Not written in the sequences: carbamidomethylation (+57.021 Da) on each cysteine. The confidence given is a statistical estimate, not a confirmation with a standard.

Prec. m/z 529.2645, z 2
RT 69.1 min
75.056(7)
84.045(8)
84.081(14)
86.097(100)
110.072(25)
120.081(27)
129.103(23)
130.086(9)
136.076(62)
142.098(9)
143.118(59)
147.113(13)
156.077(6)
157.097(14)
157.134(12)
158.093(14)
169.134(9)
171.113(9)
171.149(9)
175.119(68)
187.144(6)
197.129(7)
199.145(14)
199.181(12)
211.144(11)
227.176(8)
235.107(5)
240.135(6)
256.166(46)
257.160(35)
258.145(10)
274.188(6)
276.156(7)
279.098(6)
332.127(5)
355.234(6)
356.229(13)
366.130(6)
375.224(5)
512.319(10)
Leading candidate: GIYDSFVEK
Conf.: firm
Also possible: -
Molecular formula: C49H72N10O16; Calculated mass: 1056.5128 Da; Precursor error: +1.6 ppm; Matched intensity: 51%; Bond coverage: 4 of 8; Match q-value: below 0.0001; Precursor neutral mass: 1056.514 Da; Stretches of unproven order: G1-I2, Y3-F6
Fragment ions:
* 84.045 = imm E-H2O
* 84.081 = imm K-NH3
* 86.097 = imm L/I
* 120.081 = imm F
* 129.103 = y1-H2O
* 130.086 = y1-NH3
* 136.076 = imm Y
* 143.118 = a2
* 147.113 = y1
* 171.113 = b2
* 235.107 = internal SF
* 258.145 = y2-H2O
* 276.156 = y2
* 279.098 = internal YD
* 366.130 = internal YDS
* 375.224 = y3

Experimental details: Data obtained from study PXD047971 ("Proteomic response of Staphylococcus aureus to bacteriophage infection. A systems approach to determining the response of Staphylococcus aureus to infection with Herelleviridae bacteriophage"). Taxonomy: Staphylococcus aureus. Sample details: strain: SA191REV (sequence type 239); material: cells; medium: LB. Digestion was done with trypsin. MS used: Q Exactive HF.